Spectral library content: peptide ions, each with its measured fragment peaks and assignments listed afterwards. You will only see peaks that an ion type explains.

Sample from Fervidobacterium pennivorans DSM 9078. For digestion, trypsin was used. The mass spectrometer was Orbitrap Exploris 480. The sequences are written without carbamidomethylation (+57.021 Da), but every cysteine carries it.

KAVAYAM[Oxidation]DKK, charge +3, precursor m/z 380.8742
842.405 / 16 "y7"
778.407 / 14 "y7-CH4SO"
771.375 / 13 "y6"
707.372 / 10 "y6-CH4SO"
608.309 / 19 "y5"
604.340 / 4 "b6"
591.283 / 3 "y5-NH3"
590.296 / 4 "y5-H2O"
587.317 / 3 "b6-NH3"
544.312 / 15 "y5-CH4SO"
537.274 / 15 "y4"
533.308 / 14 "b5"
516.282 / 6 "b5-NH3"
473.270 / 13 "y4-CH4SO"
421.707 / 6 "y7 2+"
391.168 / 3 "internal M[Oxidation]DK"
390.236 / 10 "y3"
386.191 / 3 "y6 2+"
375.201 / 7 "prec-NH3 3+"
370.246 / 19 "b4"
353.220 / 17 "b4-NH3"
342.252 / 4 "a4"
334.107 / 5 "internal AM[Oxidation]D"
306.145 / 3 "internal AYA"
304.660 / 4 "y5 2+"
299.209 / 7 "b3"
282.181 / 9 "b3-NH3"
275.209 / 24 "y2"
272.658 / 3 "y5-CH4SO 2+"
269.142 / 3 "y4 2+"
263.072 / 4 "internal M[Oxidation]D"
257.198 / 6 "y2-H2O"
244.132 / 9 "internal DK"
242.151 / 8 "internal AVA"
237.140 / 3 "y4-CH4SO 2+"
235.108 / 13 "internal AY"
207.113 / 32 "internal AY-CO"
183.113 / 7 "b2-NH3"
182.130 / 3 "b2-H2O"
171.113 / 32 "internal AV"
147.113 / 19 "y1"
143.118 / 82 "internal AV-CO"
138.108 / 6 "y2 2+"
136.076 / 100 "imm Y"
130.087 / 10 "y1-NH3"
129.595 / 12 "y2-NH3 2+"
129.102 / 66 "y1-H2O"
ID confidence: 0.99

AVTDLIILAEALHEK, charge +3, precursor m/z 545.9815
1136.665 / 7 "y10"
1023.581 / 37 "y9"
910.498 / 36 "y8"
797.414 / 36 "y7"
726.375 / 14 "y6"
613.357 / 2 "b6"
597.334 / 10 "y5"
595.339 / 4 "b6-H2O"
526.297 / 7 "y4"
512.297 / 2 "y9 2+"
500.271 / 2 "b5"
482.262 / 3 "b5-H2O"
455.753 / 2 "y8 2+"
455.285 / 2 "internal DLII"
451.231 / 2 "internal EALH"
443.250 / 19 "internal TDLI"
413.214 / 20 "y3"
395.201 / 2 "y3-H2O"
387.189 / 2 "b4"
342.202 / 7 "internal DLI"
340.259 / 2 "internal LII"
330.165 / 43 "internal TDL"
316.151 / 2 "internal VTD"
312.155 / 3 "internal TDL-H2O"
276.156 / 3 "y2"
267.108 / 4 "internal HE"
258.145 / 2 "y2-H2O"
251.150 / 2 "internal LH"
229.118 / 5 "internal DL"
227.175 / 11 "internal LI"
217.082 / 17 "internal TD"
201.123 / 5 "internal VT"
199.180 / 12 "internal LI-CO"
189.087 / 3 "internal TD-CO"
185.129 / 2 "internal LA"
173.128 / 2 "internal VT-CO"
171.113 / 31 "b2"
147.113 / 3 "y1"
143.118 / 100 "a2"
129.102 / 8 "y1-H2O"
ID confidence: 0.99

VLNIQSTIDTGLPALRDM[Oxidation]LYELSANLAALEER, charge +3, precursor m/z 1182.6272
1610.323 / 5 "y29 2+"
1578.324 / 4 "y29-CH4SO 2+"
1553.781 / 19 "y28 2+"
1545.277 / 19 "y28-NH3 2+"
1544.776 / 6 "y28-H2O 2+"
1521.784 / 16 "y28-CH4SO 2+"
1489.756 / 41 "y27 2+"
1480.752 / 6 "y27-H2O 2+"
1478.747 / 6 "y13"
1457.760 / 30 "y27-CH4SO 2+"
1446.244 / 19 "y26 2+"
1437.736 / 4 "y26-NH3 2+"
1414.246 / 12 "y26-CH4SO 2+"
1395.722 / 18 "y25 2+"
1363.721 / 12 "y25-CH4SO 2+"
1339.178 / 35 "y24 2+"
1330.671 / 5 "y24-NH3 2+"
1315.684 / 8 "y12"
1307.180 / 21 "b24-H2O 2+"
1281.664 / 28 "y23 2+"
1249.665 / 20 "y23-CH4SO 2+"
1231.140 / 16 "y22 2+"
1202.630 / 6 "y21 2+"
1199.139 / 9 "y22-CH4SO 2+"
1186.640 / 13 "y11"
1146.086 / 41 "y20 2+"
1114.094 / 19 "y20-CH4SO 2+"
1073.557 / 18 "y10"
1005.502 / 4 "y17 2+"
986.525 / 9 "y9"
915.488 / 9 "y8"
851.499 / 4 "b8-H2O"
801.443 / 4 "y7"
738.414 / 5 "b7-H2O"
688.360 / 9 "y6"
638.352 / 4 "b6-NH3"
617.323 / 6 "y5"
568.345 / 9 "b5"
551.318 / 7 "b5-NH3"
469.276 / 4 "internal LNIQ"
440.286 / 21 "b4"
412.290 / 20 "a4"
395.263 / 4 "internal LPAL"
356.192 / 12 "internal NIQ"
341.218 / 7 "internal LNI"
327.202 / 100 "b3"
304.161 / 13 "y2"
242.149 / 6 "internal IQ"
228.134 / 31 "internal LN"
216.097 / 4 "internal QS"
213.159 / 36 "b2"
200.139 / 35 "internal LN-CO"
185.164 / 28 "a2"
175.119 / 15 "y1"
ID confidence: 0.99

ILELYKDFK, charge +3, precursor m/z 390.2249
942.492 / 28 "y7"
924.480 / 8 "y7-H2O"
813.450 / 64 "y6"
795.436 / 4 "y6-H2O"
700.366 / 44 "y5"
682.356 / 5 "y5-H2O"
554.262 / 4 "internal YKDF"
537.303 / 25 "y4"
528.293 / 16 "y8 2+"
520.278 / 22 "y4-NH3"
519.288 / 8 "y4-H2O"
471.748 / 7 "y7 2+"
462.744 / 21 "y7-H2O 2+"
409.208 / 28 "y3"
407.231 / 4 "y6 2+"
407.193 / 12 "internal YKD"
406.197 / 3 "internal ELY"
356.218 / 17 "b3"
350.687 / 5 "y5 2+"
294.181 / 100 "y2"
292.165 / 13 "internal YK"
277.153 / 3 "y2-NH3"
276.170 / 10 "y2-H2O"
243.134 / 75 "internal LE"
227.176 / 10 "b2"
225.123 / 3 "internal LE-H2O"
215.139 / 99 "internal LE-CO"
199.180 / 39 "a2"
147.113 / 51 "y1"
136.076 / 37 "imm Y"
130.086 / 25 "y1-NH3"
129.102 / 87 "y1-H2O"
120.081 / 31 "imm F"
ID confidence: 0.99